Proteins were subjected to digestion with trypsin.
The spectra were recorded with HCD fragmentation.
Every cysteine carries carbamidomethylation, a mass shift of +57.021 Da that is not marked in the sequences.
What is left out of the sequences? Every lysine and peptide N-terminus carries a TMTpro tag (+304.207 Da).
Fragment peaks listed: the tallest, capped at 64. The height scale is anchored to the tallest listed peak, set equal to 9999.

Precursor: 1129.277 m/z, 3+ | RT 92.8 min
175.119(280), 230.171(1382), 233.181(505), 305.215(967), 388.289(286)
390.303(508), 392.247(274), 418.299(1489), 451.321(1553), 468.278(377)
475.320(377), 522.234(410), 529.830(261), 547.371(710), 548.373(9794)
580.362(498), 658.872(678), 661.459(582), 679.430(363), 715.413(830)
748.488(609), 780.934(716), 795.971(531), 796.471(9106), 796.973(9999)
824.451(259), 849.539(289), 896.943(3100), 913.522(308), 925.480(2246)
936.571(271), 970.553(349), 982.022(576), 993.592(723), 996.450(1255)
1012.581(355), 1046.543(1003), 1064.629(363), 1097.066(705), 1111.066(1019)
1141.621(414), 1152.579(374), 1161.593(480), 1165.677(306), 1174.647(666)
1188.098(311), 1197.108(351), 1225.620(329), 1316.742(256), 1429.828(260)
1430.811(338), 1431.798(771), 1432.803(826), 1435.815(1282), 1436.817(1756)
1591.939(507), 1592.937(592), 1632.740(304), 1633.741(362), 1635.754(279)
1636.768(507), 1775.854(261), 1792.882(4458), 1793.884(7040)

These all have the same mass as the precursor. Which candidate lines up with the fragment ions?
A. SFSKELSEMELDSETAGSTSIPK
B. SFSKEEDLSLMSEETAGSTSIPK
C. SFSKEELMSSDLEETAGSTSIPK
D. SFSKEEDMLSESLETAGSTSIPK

Option: C; peptide: SFSKEELMSSDLEETAGSTSIPK.

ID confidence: 0.90
Assignments:
mz,ion
305.215,intact tag
392.247,b1
451.321,y1
529.830,b4 2+
548.373,y2
658.872,b6 2+
661.459,y3
715.413,b7 2+
748.488,y4
780.934,b8 2+
824.451,b9 2+
849.539,y5
925.480,b11 2+
936.571,y6
982.022,b12 2+
993.592,y7
1046.543,b13 2+
1064.629,y8
1111.066,b14 2+
1152.579,b15-H2O 2+
1161.593,b15 2+
1165.677,y9
1188.098,b16-H2O 2+
1197.108,b16 2+
1225.620,b17 2+
1316.742,b6
1429.828,b7